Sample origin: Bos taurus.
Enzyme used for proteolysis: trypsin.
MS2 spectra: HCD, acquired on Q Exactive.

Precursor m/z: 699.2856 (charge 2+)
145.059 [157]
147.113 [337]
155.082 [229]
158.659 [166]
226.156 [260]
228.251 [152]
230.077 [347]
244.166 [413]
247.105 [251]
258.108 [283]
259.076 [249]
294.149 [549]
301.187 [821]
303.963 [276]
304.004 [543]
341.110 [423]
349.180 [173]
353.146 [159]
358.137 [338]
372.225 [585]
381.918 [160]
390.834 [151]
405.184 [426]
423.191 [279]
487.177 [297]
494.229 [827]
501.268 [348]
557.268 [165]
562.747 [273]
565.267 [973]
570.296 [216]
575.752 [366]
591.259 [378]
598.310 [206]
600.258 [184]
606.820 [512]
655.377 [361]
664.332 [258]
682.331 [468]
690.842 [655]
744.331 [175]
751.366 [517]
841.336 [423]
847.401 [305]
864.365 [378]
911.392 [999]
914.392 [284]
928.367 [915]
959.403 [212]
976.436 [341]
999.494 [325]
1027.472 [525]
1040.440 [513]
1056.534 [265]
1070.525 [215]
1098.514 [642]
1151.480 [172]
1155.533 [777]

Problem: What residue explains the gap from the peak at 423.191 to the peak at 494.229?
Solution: Measured gap 71.038 versus residue mass 71.037: a match to alanine (A).

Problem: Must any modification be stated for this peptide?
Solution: Yes, the peptide has carbamidomethylation on C5 and oxidation on M11.

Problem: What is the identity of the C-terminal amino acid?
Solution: Lysine, i.e. K.

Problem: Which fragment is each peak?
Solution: 147.113 -> y1, 294.149 -> y2, 423.191 -> y3, 494.229 -> y4, 565.267 -> y5, 664.332 -> y6, 751.366 -> y7, 911.392 -> y8, 1040.440 -> y9, 230.077 -> b2, 358.137 -> b3, 487.177 -> b4, 405.184 -> y3-H2O, 501.268 -> y5-CH4SO, 847.401 -> y8-CH4SO, 976.436 -> y9-CH4SO, 1151.480 -> y10-NH3, 575.752 -> y10-H2O++, 341.110 -> b3-NH3

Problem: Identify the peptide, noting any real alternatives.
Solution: DNQEC[+57.0215]SVAAEM[+15.9949]K (0.99)